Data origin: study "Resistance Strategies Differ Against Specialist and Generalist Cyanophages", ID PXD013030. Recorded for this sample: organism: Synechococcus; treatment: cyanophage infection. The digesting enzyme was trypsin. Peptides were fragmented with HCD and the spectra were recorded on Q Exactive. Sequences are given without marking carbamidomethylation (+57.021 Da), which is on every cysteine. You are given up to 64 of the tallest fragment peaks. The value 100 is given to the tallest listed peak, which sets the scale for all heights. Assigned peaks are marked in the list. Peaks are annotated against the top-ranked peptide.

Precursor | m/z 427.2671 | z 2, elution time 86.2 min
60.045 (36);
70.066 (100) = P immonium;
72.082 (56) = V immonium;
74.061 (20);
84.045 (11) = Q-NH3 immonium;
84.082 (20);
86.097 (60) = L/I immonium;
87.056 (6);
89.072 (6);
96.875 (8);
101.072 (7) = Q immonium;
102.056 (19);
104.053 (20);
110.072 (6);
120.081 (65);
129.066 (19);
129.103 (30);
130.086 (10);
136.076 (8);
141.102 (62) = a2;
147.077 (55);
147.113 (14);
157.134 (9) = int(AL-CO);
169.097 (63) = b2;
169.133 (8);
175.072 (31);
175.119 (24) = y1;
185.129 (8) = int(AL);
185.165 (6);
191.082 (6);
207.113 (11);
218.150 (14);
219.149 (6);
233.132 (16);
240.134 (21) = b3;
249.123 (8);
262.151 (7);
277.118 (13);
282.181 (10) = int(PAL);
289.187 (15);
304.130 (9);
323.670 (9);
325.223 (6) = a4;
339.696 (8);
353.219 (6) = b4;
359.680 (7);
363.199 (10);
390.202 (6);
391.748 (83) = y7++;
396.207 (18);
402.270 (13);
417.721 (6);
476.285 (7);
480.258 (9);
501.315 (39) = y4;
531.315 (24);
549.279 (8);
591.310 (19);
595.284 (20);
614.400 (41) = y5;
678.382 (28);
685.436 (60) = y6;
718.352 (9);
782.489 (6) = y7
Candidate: APALVQVR
Certainty: confident, 99%
Not ruled out: -
Mods: none; Formula: C38H68N12O10; Monoisotopic mass: 852.5181 Da; Precursor error: +1.8 ppm; Share of listed intensity explained: 49%; Bonds covered: 5 of 7; Neutral mass: 852.520 Da